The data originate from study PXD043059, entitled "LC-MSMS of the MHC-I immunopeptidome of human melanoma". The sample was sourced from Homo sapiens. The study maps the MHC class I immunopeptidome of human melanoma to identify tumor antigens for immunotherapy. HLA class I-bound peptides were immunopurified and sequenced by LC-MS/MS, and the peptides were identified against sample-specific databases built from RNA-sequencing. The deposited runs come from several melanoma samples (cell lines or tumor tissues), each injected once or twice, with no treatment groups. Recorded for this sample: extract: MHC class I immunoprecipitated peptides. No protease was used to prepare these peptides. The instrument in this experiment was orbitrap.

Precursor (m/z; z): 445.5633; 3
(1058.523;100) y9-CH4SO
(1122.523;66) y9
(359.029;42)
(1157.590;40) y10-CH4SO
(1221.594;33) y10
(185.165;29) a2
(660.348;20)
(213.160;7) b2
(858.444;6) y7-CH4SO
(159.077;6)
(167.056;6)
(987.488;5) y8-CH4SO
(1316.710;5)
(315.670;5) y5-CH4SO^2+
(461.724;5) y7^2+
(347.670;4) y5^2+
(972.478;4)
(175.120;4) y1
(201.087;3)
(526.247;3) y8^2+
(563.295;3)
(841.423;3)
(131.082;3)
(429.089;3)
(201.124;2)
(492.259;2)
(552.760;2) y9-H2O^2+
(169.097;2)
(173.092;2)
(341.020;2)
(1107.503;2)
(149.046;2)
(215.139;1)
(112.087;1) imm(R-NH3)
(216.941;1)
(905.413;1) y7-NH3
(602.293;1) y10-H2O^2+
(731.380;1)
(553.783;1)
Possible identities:
* IVAELDREM[Oxidation]SR - 99%
Chemical formula: C54H95N17O20S; Precursor error: +1.5 ppm; Explained intensity: 73%; Protein: Coatomer subunit epsilon (COPE, O14579); Neutral mass: 1333.668 Da; Order taken from the database: L5-D6, R7-S10